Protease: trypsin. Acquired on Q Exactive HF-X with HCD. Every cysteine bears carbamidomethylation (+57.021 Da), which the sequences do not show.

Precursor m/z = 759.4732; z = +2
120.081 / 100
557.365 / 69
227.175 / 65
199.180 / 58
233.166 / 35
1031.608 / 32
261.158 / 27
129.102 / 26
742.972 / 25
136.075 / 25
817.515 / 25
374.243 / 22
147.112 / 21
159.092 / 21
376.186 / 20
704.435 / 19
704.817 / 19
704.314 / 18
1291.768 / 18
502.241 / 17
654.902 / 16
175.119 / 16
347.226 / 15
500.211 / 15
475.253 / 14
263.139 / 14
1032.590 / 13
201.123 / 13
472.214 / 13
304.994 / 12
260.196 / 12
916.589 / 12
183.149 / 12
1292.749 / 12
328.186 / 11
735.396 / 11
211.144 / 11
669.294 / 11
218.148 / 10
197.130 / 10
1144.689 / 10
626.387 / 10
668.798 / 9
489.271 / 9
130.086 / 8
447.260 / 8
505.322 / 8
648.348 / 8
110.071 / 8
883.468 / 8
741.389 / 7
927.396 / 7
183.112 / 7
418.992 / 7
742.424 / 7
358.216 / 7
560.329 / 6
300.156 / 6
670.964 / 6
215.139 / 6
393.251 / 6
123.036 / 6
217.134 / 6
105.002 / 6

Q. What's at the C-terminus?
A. Lysine, written K.

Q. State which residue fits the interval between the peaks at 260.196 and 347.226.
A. Gap of 87.030 observed, consistent with residue mass 87.032 for serine (S).

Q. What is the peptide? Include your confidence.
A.
1. ILFLDVLFPLSLK (confidence 0.99)

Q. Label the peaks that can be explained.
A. immonium F at 120.081; y1-H2O+ at 129.102; y1-NH3+ at 130.086; y1+ at 147.112; int. LS-H2O at 183.112; int. PL-CO at 183.149; a2+ at 199.180; int. LS at 201.123; int. PL at 211.144; b2+ at 227.175; int. LF-CO at 233.166; y2+ at 260.196; int. LF at 261.158; int. LDV at 328.186; y3+ at 347.226; b3+ at 374.243; int. FLD at 376.186; int. FLDV at 475.253; int. LFLD at 489.271; y5+ at 557.365; y6+ at 704.435; y7+ at 817.515; y8+ at 916.589; y9+ at 1031.608; y10+ at 1144.689; y11+ at 1291.768